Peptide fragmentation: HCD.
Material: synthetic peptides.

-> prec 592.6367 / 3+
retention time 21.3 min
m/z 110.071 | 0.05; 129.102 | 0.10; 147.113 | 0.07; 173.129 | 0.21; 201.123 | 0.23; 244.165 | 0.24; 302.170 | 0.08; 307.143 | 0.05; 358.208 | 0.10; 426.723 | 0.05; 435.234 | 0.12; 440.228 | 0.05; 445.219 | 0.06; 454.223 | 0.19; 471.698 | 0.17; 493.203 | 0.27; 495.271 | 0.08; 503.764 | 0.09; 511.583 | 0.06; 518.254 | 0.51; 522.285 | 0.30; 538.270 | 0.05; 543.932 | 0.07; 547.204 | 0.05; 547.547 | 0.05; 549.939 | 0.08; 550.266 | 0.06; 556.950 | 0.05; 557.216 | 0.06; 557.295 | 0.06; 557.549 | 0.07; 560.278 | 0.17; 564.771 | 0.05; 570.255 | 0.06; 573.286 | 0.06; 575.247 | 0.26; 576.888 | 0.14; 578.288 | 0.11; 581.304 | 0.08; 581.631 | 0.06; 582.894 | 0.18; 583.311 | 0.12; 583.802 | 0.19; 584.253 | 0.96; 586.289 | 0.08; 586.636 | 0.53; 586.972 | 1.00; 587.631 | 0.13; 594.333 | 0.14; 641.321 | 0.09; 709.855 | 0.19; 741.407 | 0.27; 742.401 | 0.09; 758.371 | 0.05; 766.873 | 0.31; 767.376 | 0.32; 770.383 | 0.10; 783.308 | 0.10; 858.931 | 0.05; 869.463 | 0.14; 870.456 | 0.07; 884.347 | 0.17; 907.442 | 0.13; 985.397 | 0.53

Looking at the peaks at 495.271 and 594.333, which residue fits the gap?
Observed difference: 99.062. Matching residue: valine (V). Residue mass: 99.068.

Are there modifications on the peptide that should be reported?
None to report.

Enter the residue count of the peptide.
The peptide has 14 residues.

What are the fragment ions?
147.11 [y1 +K], 244.17 [y2 +P], 358.21 [y3 +N], 495.27 [y4 +H], 594.33 [y5 +V], 741.41 [y6 +F], 869.46 [y7 +Q], 435.23 [y7^2], 503.76 [y8^2 +H], 770.38 [b6], 907.44 [b7 +H], 454.22 [b7^2], 518.25 [b8^2 +Q], 641.32 [b10^2 +FV], 709.86 [b11^2 +H], 766.87 [b12^2 +N], 129.10 [y1-H2O], 426.72 [y7-NH3^2], 538.27 [y9-H2O^2], 445.22 [b7-H2O^2], 586.64 [prec-H2O^3], 110.07 [H immonium], 586.97 [prec-H2O^3+i], 767.38 [b12^2+i]

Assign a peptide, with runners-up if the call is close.
RSYLYSHQFVHNPK
Estimated probability: 99%
Could also be: n/a

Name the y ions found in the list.
y1, y2, y3, y4, y5, y6, y7 and y8.

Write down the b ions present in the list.
b6, b7, b8, b10, b11 and b12.